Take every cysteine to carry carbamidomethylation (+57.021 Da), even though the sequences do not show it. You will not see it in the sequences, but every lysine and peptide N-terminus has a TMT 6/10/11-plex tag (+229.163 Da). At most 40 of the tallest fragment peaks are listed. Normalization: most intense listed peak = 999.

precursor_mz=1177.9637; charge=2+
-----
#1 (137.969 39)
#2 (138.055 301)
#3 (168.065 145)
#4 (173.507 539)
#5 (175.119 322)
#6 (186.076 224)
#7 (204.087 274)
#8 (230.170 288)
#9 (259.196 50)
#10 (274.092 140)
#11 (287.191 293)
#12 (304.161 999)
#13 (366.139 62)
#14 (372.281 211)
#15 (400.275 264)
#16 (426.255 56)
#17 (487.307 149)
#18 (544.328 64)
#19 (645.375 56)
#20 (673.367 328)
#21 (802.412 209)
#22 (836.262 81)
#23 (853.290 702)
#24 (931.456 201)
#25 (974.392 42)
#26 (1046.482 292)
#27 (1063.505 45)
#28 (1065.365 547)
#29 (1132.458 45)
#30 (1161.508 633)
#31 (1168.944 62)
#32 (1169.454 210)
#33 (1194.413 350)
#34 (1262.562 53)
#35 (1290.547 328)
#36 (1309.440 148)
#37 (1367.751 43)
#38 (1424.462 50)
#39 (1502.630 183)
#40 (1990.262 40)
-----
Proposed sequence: GLSGEEEDDEPDCCNDER
Probability correct: 0.99
Also possible: n/a
Theoretical neutral mass: 2353.9114 Da
Precursor error: +0.6 ppm
Explained intensity: 77%
Backbone bonds with an ion: 13 of 17
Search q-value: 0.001
Source protein: Putative ATP-dependent RNA helicase DHX57 (DHX57, Q6P158)
Residues: 130-147
Protein's organism: Homo sapiens
Stretches of unproven order: P11-D12, C13-D16
Peak labels: 175.12 is y_1, 230.17 is tag ion, 259.20 is a_1, 287.19 is b_1, 304.16 is y_2, 372.28 is a_2, 400.28 is b_2, 487.31 is b_3, 544.33 is b_4, 645.38 is a_5, 673.37 is b_5, 802.41 is b_6, 836.26 is y_6-NH3, 853.29 is y_6, 931.46 is b_7, 1046.48 is b_8, 1065.37 is y_8, 1161.51 is b_9, 1169.45 is precursor-NH3++, 1194.41 is y_9, 1262.56 is a_10, 1290.55 is b_10, 1309.44 is y_10, 1424.46 is y_11, 1502.63 is b_12

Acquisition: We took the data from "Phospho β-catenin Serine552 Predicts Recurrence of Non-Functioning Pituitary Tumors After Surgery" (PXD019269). Source species: Homo sapiens. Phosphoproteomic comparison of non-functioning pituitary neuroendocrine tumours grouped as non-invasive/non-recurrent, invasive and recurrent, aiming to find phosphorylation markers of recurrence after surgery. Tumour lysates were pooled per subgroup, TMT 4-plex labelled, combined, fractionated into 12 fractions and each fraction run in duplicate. Sample details: material: pituitary tumour tissue; clinical group: non-functioning pituitary tumour; extract: TiO2 phosphopeptide enrichment; tmt channels: non-invasive/non-recurrent (126), invasive (127, 129), recurrent (130); fraction: bRPLC fraction 11. The protease used was trypsin. Instrument: LTQ Orbitrap, HCD.